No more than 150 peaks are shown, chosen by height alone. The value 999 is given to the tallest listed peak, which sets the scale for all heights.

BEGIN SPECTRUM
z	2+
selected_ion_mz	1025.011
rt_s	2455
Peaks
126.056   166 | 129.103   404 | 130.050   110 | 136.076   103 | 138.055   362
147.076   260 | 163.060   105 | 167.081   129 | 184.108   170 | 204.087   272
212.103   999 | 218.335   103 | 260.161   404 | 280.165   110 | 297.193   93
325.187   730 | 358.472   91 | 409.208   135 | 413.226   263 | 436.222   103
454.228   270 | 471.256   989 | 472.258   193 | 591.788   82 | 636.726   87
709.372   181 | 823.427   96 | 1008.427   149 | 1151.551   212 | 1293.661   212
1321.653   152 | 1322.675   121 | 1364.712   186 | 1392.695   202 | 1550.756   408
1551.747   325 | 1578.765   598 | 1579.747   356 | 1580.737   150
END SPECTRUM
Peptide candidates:
1. RAANPAQNQAEGLAGEPNLQ [strong, 90%]
Modifications: none
Matched intensity: 55%
Measured neutral mass: 2048.007 Da
Order not fixed by the main ion series: R1-N4, P5-Q7, N8-E11, G12-L13, G15-E16, P17-N18
Fragment ions:
* 471.256 = y4
* 325.187 = int(PNL)
* 1578.765 = b16
* 1550.756 = a16
* 260.161 = y2
* 1551.747 = a16 isotope
* 454.228 = y4-NH3
* 413.226 = b4
* 147.076 = y1
* 1293.661 = a13
* 1151.551 = b11
* 1392.695 = b14
* 472.258 = y4 isotope
* 709.372 = b7
* 1321.653 = b13
* 130.050 = y1-NH3

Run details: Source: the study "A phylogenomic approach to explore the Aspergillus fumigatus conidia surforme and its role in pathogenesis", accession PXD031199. Recorded for this sample: material: conidial surface peptides (trypsin shaving); medium: potato dextrose agar. Peptides were generated by digestion with trypsin. Mass spectrometer: Q Exactive HF.